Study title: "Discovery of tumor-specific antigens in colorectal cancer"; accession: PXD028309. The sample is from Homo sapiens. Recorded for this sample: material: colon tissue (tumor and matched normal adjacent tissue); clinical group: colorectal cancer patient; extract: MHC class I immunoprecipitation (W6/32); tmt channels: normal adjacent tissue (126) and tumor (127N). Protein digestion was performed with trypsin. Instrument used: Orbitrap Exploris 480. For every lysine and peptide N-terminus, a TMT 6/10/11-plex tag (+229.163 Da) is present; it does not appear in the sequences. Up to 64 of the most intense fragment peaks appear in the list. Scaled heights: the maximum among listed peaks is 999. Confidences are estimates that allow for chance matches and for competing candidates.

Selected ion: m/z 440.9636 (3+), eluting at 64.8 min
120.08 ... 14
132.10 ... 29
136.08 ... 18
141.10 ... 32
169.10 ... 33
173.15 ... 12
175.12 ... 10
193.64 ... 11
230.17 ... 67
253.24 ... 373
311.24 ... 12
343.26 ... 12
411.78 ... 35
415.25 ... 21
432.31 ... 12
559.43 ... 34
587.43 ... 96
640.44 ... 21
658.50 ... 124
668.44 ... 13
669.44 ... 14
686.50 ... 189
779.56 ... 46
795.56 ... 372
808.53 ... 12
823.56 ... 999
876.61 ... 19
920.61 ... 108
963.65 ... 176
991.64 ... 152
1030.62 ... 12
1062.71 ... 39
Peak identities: 132.10 y1 +I, 587.43 b1 +K, 686.50 b2 +V, 823.56 b3 +H, 920.61 b4 +P, 991.64 b5 +A, 559.43 a1, 658.50 a2, 795.56 a3, 963.65 a5, 141.10 internal-PA-CO, 169.10 internal-PA, 230.17 whole tag
Interpretation: KVHPAVVI
Confidence: 0.98
Elemental formula: C57[13C]8H111N13[15N]2O13; Cleavages seen: 6 of 7; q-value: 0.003; From protein: Large ribosomal subunit protein uL14 (RPL23, P62829); Position in protein: 75-82; Organism: Homo sapiens; Termini: one end was not made by the enzyme